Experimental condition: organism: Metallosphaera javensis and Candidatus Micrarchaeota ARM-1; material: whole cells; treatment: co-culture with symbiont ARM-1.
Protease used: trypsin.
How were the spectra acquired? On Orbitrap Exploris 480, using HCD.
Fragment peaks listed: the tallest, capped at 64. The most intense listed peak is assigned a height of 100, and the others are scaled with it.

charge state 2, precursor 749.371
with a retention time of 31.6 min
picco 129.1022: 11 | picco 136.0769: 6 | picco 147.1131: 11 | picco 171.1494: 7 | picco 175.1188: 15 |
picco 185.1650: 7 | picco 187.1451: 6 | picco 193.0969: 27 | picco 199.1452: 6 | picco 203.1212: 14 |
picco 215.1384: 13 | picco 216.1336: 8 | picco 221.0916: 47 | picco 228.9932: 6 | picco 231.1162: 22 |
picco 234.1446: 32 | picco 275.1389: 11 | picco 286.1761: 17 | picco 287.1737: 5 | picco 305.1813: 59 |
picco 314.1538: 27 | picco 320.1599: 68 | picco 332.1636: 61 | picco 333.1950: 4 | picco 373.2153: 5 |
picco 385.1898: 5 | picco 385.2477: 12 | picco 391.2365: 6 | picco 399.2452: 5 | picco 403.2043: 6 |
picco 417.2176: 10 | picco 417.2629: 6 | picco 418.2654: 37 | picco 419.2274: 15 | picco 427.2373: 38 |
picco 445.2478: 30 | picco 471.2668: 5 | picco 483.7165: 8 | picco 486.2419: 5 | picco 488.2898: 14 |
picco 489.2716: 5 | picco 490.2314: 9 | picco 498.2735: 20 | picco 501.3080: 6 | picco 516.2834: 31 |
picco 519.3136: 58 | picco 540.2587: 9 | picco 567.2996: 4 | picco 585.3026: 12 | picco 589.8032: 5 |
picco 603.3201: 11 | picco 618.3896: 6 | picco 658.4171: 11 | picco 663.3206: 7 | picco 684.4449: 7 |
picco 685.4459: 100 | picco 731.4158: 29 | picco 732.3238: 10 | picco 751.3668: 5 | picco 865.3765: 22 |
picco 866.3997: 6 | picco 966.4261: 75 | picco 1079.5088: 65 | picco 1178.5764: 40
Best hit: GYVVITDSSHYTR, probability 99%
Monoisotopic mass: 1496.7260 Da; Explained intensity: 33%; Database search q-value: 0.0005; Measured neutral mass: 1496.727 Da
Marked peaks:
picco 129.1022: 11 = ? | picco 136.0769: 6 = Imm-Y | picco 147.1131: 11 = ? | picco 171.1494: 7 = ? | picco 175.1188: 15 = y1 |
picco 185.1650: 7 = ? | picco 187.1451: 6 = ? | picco 193.0969: 27 = a2 | picco 199.1452: 6 = ? | picco 203.1212: 14 = ? |
picco 215.1384: 13 = ? | picco 216.1336: 8 = ? | picco 221.0916: 47 = b2 | picco 228.9932: 6 = ? | picco 231.1162: 22 = ? |
picco 234.1446: 32 = ? | picco 275.1389: 11 = ? | picco 286.1761: 17 = ? | picco 287.1737: 5 = ? | picco 305.1813: 59 = ? |
picco 314.1538: 27 = ? | picco 320.1599: 68 = b3 | picco 332.1636: 61 = ? | picco 333.1950: 4 = ? | picco 373.2153: 5 = ? |
picco 385.1898: 5 = ? | picco 385.2477: 12 = ? | picco 391.2365: 6 = a4 | picco 399.2452: 5 = ? | picco 403.2043: 6 = ? |
picco 417.2176: 10 = ? | picco 417.2629: 6 = ? | picco 418.2654: 37 = ? | picco 419.2274: 15 = b4 | picco 427.2373: 38 = ? |
picco 445.2478: 30 = ? | picco 471.2668: 5 = ? | picco 483.7165: 8 = y8(2+) | picco 486.2419: 5 = ? | picco 488.2898: 14 = ? |
picco 489.2716: 5 = ? | picco 490.2314: 9 = ? | picco 498.2735: 20 = ? | picco 501.3080: 6 = ? | picco 516.2834: 31 = ? |
picco 519.3136: 58 = ? | picco 540.2587: 9 = y9(2+) | picco 567.2996: 4 = ? | picco 585.3026: 12 = ? | picco 589.8032: 5 = ? |
picco 603.3201: 11 = ? | picco 618.3896: 6 = ? | picco 658.4171: 11 = ? | picco 663.3206: 7 = y5 | picco 684.4449: 7 = ? |
picco 685.4459: 100 = ? | picco 731.4158: 29 = ? | picco 732.3238: 10 = ? | picco 751.3668: 5 = ? | picco 865.3765: 22 = y7 |
picco 866.3997: 6 = ? | picco 966.4261: 75 = y8 | picco 1079.5088: 65 = y9 | picco 1178.5764: 40 = y10